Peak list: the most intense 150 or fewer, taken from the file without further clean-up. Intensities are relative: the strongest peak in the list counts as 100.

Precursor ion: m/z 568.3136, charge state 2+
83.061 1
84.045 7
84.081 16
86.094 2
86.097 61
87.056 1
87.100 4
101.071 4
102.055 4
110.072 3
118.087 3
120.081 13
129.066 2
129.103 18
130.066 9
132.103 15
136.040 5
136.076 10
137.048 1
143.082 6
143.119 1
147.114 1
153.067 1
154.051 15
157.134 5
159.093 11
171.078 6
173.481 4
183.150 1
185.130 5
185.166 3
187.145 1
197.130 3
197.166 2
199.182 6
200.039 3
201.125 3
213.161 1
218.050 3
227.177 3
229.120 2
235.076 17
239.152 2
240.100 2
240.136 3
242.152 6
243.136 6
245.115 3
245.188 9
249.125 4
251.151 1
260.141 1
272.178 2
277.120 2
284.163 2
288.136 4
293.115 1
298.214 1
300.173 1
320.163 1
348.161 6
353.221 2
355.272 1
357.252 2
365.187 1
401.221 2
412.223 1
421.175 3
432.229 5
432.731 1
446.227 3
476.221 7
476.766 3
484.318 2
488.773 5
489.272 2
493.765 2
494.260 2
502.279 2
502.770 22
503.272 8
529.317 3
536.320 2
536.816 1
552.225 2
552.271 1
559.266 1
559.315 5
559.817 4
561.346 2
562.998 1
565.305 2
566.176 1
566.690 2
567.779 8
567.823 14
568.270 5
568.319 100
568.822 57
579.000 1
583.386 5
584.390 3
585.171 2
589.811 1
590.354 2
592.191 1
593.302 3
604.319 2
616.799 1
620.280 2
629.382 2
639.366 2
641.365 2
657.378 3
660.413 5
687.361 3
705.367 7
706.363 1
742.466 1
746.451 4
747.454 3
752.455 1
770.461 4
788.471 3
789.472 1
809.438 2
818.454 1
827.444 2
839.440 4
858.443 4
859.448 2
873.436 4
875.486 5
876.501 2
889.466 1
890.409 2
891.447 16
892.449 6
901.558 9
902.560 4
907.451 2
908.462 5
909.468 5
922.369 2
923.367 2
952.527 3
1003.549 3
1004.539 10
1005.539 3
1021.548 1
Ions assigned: y(1) 132.103 | y(2) 245.188 | y(5) 660.413 | y(6) 788.471 | y(7) 901.558 | b(2) 235.076 | b(3) 348.161 | b(4) 476.221 | b(5) 604.319 | b(6) 705.367 | b(7) 891.447 | b(7) 2+ 446.227 | b(8) 1004.539 | b(8) 2+ 502.770 | y(2)-H2O 227.177 | y(6)-H2O 770.461 | b(2)-CH4SO 171.078 | b(3)-CH4SO 284.163 | b(4)-CH4SO 412.223 | b(6)-CH4SO 641.365 | b(6)-H2O 687.361 | b(7)-CH4SO 827.444 | b(7)-H2O 873.436 | b(8)-H2O 2+ 493.765 | b(8)-NH3 2+ 494.260 | a(3) 320.163 | parent-CH4SO 2+ 536.320 | parent-H2O 2+ 559.315 | parent 2+ 568.319 | int LQ 242.152 | int TW-CO 260.141 | int WL-CO 272.178 | int TW 288.136 | int WL 300.173 | int TWL 401.221 | int KTWL 529.317 | immonium Q-NH3 84.045 | immonium K-NH3 84.081 | immonium L/I 86.097 | immonium Q 101.071 | immonium W 159.093 | immonium L/I 13C 87.100 | b(8) 2+ 13C 503.272 | parent-CH4SO 2+ 13C 536.816 | parent-H2O 2+ 13C 559.817 | parent 2+ 13C 568.822 | y(6) 13C 789.472 | b(7) 13C 892.449 | y(7) 13C 902.560 | b(8) 13C 1005.539
Best hit: SM(+15.99)LQKTWLL
Confidence in the match: very high
Formula: C52H86N12O14S | Monoisotopic mass: 1134.6107 Da | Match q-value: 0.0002 | Source protein: RNA polymerase II-associated protein 1 (RPAP1, Q9BWH6) | Taxon: Homo sapiens

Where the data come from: The sample was sourced from Homo sapiens. Recorded for this sample: run type: fraction series; strain: SK-N-MC expressing HLA-A*02:01; material: cells; health: Ewing sarcoma; treatment: interferon gamma; dose: 100 IU/mL; time: 24 h; extract: HLA class I peptides (bb7.2 immunoprecipitation); fraction: 4. No protease was used to prepare these peptides. Spectra were acquired by HCD fragmentation; the instrument was Orbitrap Fusion.